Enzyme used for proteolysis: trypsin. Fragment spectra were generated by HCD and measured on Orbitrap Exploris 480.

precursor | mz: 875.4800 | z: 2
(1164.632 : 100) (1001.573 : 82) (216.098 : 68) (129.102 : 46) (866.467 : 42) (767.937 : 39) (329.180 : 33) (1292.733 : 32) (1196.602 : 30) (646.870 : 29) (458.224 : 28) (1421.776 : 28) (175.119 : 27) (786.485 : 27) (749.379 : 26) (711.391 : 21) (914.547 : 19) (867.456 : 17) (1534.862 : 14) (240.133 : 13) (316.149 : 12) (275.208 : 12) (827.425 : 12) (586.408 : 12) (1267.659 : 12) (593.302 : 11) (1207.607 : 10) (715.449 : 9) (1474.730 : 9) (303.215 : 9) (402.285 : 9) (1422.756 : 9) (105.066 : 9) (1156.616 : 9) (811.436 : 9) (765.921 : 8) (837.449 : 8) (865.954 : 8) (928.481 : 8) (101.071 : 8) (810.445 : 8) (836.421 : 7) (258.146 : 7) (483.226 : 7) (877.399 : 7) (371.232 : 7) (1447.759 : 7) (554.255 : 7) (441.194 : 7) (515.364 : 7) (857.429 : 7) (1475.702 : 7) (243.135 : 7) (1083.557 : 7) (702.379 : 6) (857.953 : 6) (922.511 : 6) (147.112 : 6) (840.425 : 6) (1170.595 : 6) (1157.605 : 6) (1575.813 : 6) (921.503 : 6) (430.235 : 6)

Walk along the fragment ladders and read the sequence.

The neutral mass is 1748.945 Da for the 2+ precursor at m/z 875.4800.

y ladder, starting at 19.018 for water plus a proton, read from the C-terminus:
y1 175.119: +156.101 = R
y2 303.215: +128.096 = K
y3 402.285: +99.070 = V
y4 515.364: +113.079 = L/I
y5 586.408: +71.044 = A
y6 715.449: +129.041 = E
y7 786.485: +71.036 = A
y8 914.547: +128.062 = Q
y9 1001.573: +87.026 = S
y10 1164.632: +163.059 = Y
y11 1292.733: +128.101 = K
y12 1421.776: +129.043 = E
y13 1534.862: +113.086 = L/I
What is left from the last y ion to MH+: 215.09 = possibly N + T, or Q + S (order not shown)

b fragments, read from the N-terminus, starting with one proton (1.007):
b2 216.098: +215.091 = possibly N + T, or Q + S (order not shown)
b3 329.180: +113.082 = L/I
b4 458.224: +129.044 = E
b6 749.379: +291.155 = possibly K + Y (order not shown)
b7 836.421: +87.042 = S
b 1447.759: +611.338 = a stretch that the mass alone does not identify
Step from the final b ion to the whole peptide (MH+ - H2O): 284.18 = possibly K + R (order not shown)

These steps get as far as [gap 215.091]LEKYSQAEALVKR, leaving the gaps open. L = Leu or Ile.

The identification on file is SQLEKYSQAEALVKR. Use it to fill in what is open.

- SQ: calculated 215.091, observed 215.091
Whole peptide: calculated 1748.942 Da, measured 1748.945.

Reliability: 99%
Marked peaks: 1164.632 = y10, 1001.573 = y9, 216.098 = b2, 866.467 = prec-H2O++, 767.937 = y13++, 329.180 = b3, 1292.733 = y11, 646.870 = y11++, 458.224 = b4, 1421.776 = y12, 175.119 = y1, 786.485 = y7, 749.379 = b6, 711.391 = y12++, 914.547 = y8, 1534.862 = y13, 240.133 = int EK-H2O, 586.408 = y5, 715.449 = y6, 303.215 = y2, 402.285 = y3, 101.071 = imm(Q), 836.421 = b7, 258.146 = int EK, 371.232 = int LEK, 1447.759 = b13, 441.194 = b4-NH3, 515.364 = y4, 243.135 = int LE, 702.379 = y12-H2O++, 1575.813 = b14